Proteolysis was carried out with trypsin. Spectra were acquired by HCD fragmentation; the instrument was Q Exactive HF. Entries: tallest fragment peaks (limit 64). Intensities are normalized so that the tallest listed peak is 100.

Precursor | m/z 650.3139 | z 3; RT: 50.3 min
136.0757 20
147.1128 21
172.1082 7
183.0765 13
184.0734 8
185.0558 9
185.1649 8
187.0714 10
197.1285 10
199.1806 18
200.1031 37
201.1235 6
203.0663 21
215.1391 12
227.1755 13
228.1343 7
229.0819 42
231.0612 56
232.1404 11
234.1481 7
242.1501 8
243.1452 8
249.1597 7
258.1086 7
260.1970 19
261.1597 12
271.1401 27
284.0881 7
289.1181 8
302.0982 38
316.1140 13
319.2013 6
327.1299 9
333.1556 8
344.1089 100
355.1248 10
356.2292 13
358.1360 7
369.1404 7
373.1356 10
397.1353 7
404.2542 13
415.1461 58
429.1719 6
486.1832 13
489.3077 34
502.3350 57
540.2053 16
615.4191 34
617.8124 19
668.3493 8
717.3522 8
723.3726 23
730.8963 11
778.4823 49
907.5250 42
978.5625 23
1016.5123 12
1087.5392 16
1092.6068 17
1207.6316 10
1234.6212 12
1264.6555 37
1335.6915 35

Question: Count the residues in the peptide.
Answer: Residues: 17.

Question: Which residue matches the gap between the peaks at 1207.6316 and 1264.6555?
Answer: The two peaks differ by 57.0239; this matches glycine (G), residue mass 57.0215.

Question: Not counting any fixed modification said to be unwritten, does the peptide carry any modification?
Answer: Yes, modified as follows: acetylation on the N-terminus and a diglycine remnant of ubiquitin on K15.

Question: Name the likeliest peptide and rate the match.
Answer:
* (ac)-ADDAAQAGDNAEYIK(gg)IK (prob. 99%)

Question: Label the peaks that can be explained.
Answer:
147.1128 y1 +K
260.1970 y2 +I
502.3350 y3 +K(gg)
615.4191 y4 +I
778.4823 y5 +Y
907.5250 y6 +E
978.5625 y7 +A
1092.6068 y8 +N
1207.6316 y9 +D
1264.6555 y10 +G
1335.6915 y11 +A
668.3493 y11²⁺
229.0819 b2 +(ac)-AD
344.1089 b3 +D
415.1461 b4 +A
486.1832 b5 +A
723.3726 y12-H2O²⁺
397.1353 b4-H2O
316.1140 a3
172.1082 internal-AQ-CO
187.0714 internal-DA
200.1031 internal-AQ
203.0663 internal-DD-CO
231.0612 internal-DD
258.1086 internal-DAA
271.1401 internal-AAQ
302.0982 internal-DDA
356.2292 internal-IK(gg)
358.1360 internal-AGDN
373.1356 internal-DDAA
136.0757 immonium Y

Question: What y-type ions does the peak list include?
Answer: y1, y2, y3, y4, y5, y6, y7, y8, y9, y10 and y11.

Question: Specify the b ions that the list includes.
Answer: b2, b3, b4 and b5.